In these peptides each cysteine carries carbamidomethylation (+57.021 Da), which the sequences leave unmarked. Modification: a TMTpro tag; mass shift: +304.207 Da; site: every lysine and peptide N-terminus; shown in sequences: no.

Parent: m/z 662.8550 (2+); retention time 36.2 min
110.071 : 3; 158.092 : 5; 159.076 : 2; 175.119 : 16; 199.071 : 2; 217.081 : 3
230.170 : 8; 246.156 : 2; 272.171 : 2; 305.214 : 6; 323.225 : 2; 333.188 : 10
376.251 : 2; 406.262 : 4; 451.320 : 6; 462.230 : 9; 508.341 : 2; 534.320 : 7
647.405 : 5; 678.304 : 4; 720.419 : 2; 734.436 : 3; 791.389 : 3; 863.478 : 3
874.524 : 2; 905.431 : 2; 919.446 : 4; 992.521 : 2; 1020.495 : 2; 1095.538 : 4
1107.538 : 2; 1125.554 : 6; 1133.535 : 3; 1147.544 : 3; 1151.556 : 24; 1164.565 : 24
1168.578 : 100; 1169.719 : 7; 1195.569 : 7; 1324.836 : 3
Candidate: TQLSEESAR
Estimated probability: 99%
Mods: only the fixed ones
Chemical formula: C48[13C]7H94N14[15N]2O21
Mass error: -0.0 ppm
Matched intensity: 27%
Bonds covered: 8 of 8
Protein match: HEAT repeat-containing protein 5B (Heatr5b, Q8C547)
Residues: 1745-1753
Order not fixed by the main ion series: none
Matched peaks:
175.12	y1
333.19	y3
462.23	y4
534.32	b2
305.21	intact tag
647.41	b3
158.09	y1-NH3
406.26	b1
678.30	y6
919.45	y8
863.48	b5
791.39	y7
734.44	b4
992.52	b6
246.16	y2

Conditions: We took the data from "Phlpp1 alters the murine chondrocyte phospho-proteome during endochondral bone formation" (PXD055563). Origin (species): Mus musculus. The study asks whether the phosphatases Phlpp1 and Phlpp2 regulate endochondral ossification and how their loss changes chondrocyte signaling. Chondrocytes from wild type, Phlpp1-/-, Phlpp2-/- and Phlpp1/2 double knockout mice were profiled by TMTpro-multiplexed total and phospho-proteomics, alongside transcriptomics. Sample conditions: material: chondrocytes; extract: total protein (unenriched); fraction: 02. Proteolysis: trypsin. Acquisition was done on Orbitrap Fusion Lumos.